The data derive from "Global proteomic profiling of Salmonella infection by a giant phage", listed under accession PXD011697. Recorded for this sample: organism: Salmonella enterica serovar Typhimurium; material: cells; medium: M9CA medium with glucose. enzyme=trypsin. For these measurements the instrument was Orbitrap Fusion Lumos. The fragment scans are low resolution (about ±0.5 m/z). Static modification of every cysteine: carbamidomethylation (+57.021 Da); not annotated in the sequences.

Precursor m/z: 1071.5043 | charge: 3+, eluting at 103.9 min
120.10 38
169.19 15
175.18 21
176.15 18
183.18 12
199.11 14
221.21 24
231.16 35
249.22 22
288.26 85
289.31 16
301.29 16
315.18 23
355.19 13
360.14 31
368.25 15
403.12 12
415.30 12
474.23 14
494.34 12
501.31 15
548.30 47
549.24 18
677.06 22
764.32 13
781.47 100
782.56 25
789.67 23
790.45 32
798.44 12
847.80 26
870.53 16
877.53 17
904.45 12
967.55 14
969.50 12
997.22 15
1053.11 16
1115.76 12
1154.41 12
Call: FTEENGEVWQWIDPEHTFGEPPIADLR (prob. 50%); or FTEENGEVWQWIDPEHTFGEPPLADLR (prob. 50%)
I/L variants: identical fragment masses.
Measured neutral mass: 3211.491 Da
What each peak is for the first candidate:
ion	m/z
y1	175.18
y2	288.26
y3	403.12
y4	474.23
y7	781.47
y9	967.55
y12^2+	677.06
y15^2+	847.80
y16^2+	904.45
y17^2+	997.22
y19^2+	1154.41
b2	249.22
b2-H2O	231.16
b3-H2O	360.14
a2	221.21
immonium F	120.10
y7 isotope	782.56